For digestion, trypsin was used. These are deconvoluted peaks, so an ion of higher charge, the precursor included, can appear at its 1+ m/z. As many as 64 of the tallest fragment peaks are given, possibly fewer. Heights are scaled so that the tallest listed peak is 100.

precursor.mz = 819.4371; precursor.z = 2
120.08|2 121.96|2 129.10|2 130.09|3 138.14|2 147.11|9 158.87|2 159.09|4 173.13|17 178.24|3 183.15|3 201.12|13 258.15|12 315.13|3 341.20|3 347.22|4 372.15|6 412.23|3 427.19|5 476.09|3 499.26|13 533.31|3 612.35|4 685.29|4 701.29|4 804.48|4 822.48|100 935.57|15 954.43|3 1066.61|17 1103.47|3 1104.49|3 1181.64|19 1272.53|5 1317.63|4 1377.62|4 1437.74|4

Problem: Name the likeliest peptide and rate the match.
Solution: TVGAQDMIPILSAGHK
ID confidence: almost certain

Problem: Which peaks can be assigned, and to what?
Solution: {"147.11": "y1", "341.20": "y3", "412.23": "y4", "499.26": "y5", "612.35": "y6", "822.48": "y8", "935.57": "y9", "1066.61": "y10", "1181.64": "y11", "201.12": "b2", "258.15": "b3", "129.10": "y1-H2O", "130.09": "y1-NH3", "804.48": "y8-H2O", "685.29": "b7-H2O", "173.13": "a2", "372.15": "int GAQD"}

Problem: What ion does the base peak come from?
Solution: The ion observed at m/z 822.48 is y8. It represents the last 8 residues (PILSAGHK), charge 1+.

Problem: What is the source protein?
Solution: Beta-hexosaminidase (LOC113498601, A0A7E5W1I2, Trichoplusia ni), residues 408 to 423.

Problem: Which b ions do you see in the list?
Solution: b2 and b3.